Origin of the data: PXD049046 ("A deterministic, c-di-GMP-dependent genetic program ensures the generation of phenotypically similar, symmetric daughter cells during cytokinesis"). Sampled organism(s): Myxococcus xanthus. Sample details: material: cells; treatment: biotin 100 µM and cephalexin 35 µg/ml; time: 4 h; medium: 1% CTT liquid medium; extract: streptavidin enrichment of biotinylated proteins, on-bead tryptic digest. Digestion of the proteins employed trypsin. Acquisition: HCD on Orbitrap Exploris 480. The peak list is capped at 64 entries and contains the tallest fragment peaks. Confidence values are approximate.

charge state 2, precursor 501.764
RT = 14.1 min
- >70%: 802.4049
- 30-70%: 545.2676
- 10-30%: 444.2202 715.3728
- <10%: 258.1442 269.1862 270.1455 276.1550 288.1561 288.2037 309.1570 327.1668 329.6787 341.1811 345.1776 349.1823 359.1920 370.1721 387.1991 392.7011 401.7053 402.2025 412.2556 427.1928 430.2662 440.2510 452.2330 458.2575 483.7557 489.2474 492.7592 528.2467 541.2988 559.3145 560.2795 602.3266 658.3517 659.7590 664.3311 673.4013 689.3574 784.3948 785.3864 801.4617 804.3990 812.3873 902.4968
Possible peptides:
* SLSGLTGPDR	firm
Formula: C41H71N13O16
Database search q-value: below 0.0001
Protein's organism: Myxococcus xanthus
Measured neutral mass: 1001.513 Da
Identified fragments:
- internal LSG, 258.1442
- b3-H2O, 270.1455
- b3, 288.1561
- b4-H2O, 327.1668
- y6^2, 329.6787
- b4, 345.1776
- y7-H2O^2, 349.1823
- internal SGLT, 359.1920
- y3-NH3, 370.1721
- y3, 387.1991
- y8-H2O^2, 392.7011
- y8^2, 401.7053
- y4-NH3, 427.1928
- a5, 430.2662
- b5-H2O, 440.2510
- y4, 444.2202
- b5, 458.2575
- parent-H2O^2, 492.7592
- y5-NH3, 528.2467
- b6-H2O, 541.2988
- y5, 545.2676
- b6, 559.3145
- y6, 658.3517
- y7, 715.3728
- y8-H2O, 784.3948
- y8-NH3, 785.3864
- y8, 802.4049